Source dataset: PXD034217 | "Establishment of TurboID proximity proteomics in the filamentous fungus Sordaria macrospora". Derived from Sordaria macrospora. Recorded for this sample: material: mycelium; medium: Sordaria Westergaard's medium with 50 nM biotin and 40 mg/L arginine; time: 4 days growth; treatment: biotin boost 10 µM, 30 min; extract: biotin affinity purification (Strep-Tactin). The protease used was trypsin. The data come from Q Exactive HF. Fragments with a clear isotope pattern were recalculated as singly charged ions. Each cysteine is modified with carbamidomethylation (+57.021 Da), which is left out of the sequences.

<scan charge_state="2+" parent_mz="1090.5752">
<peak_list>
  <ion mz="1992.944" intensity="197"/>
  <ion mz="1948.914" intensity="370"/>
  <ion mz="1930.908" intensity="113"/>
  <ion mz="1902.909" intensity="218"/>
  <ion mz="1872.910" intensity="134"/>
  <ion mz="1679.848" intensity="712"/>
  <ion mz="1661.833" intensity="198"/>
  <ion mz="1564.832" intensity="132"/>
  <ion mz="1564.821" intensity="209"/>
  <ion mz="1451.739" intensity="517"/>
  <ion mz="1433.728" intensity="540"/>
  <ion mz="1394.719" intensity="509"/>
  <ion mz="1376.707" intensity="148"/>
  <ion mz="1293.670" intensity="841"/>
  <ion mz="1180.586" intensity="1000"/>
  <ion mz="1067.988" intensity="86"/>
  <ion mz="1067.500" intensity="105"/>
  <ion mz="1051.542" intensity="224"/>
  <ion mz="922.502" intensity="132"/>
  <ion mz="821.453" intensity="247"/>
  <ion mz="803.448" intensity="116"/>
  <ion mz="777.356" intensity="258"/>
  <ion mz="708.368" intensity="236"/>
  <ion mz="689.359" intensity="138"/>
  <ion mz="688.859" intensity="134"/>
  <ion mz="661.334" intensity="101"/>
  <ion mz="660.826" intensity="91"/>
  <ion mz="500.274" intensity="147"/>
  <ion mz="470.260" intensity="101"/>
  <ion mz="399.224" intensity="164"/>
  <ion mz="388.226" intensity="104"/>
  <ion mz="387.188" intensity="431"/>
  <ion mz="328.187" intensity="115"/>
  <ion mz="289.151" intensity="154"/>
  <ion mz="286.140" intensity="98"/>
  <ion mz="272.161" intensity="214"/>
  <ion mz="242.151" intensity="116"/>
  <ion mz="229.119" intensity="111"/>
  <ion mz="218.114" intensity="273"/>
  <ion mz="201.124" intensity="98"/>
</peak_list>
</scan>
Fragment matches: 218.114 (y2), 289.151 (y3), 242.151 (b2), 470.260 (b4), 708.368 (b6), 821.453 (b7), 922.502 (b8), 1051.542 (b9), 1180.586 (b10), 1293.670 (b11), 1394.719 (b12), 1451.739 (b13), 1564.821 (b14), 1679.848 (b15), 803.448 (b7-H2O), 1376.707 (b12-H2O), 688.859 (b12-H2O++), 1433.728 (b13-H2O), 1661.833 (b15-H2O), 201.124 (internal VE-CO), 229.119 (internal VE), 272.161 (internal ITG), 286.140 (internal GID), 328.187 (internal DIV), 387.188 (internal TGID), 399.224 (internal GIDI), 689.359 (b12-H2O++ M+1)
Ranked matches:
1. IQVEHTITEEITGIDIVAAQ - very strong
Modifications: none
Precursor mass error: -0.6 ppm
Matched intensity: 79%
Backbone bonds with an ion: 14 of 19
Protein: Pyruvate carboxylase (SMACR_05967, A0A8S8ZUM7)
Residues: 316-335